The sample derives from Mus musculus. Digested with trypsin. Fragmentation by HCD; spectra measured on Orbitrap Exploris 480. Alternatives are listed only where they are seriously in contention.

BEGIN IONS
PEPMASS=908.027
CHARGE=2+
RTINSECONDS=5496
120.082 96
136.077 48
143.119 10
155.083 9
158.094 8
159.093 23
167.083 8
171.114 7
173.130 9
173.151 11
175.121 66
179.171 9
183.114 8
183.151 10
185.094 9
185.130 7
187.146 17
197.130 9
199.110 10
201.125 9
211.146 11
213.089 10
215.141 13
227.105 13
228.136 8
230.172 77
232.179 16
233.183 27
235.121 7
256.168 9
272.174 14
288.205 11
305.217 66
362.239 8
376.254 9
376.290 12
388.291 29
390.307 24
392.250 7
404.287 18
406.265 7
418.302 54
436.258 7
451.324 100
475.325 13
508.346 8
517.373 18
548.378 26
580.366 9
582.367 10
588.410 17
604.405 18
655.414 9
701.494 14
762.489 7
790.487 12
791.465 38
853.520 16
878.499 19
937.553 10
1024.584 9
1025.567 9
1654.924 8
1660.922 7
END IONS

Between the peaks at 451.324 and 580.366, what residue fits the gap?
The gap amounts to 129.042; the matching residue is glutamate (E) at residue mass 129.043.

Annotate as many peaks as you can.
451.324 -> y1 | 120.082 -> immonium F | 305.217 -> intact tag | 418.302 -> b1 | 791.465 -> y4 | 390.307 -> a1 | 159.093 -> immonium W | 878.499 -> y5 | 517.373 -> b2 | 604.405 -> b3 | 790.487 -> b4 | 937.553 -> b5 | 1024.584 -> b6 | 1025.567 -> y6 | 580.366 -> y2 | 762.489 -> a4

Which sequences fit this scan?
* [+304.2071]-LVSWFSPNEK[+304.2071] (99%)

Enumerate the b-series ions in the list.
b1, b2, b3, b4, b5 and b6.

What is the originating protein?
Isoform 2 of Leukocyte surface antigen CD47 (Cd47, Q61735-2), residues 152 to 161; number of other genes with the same peptide: 2.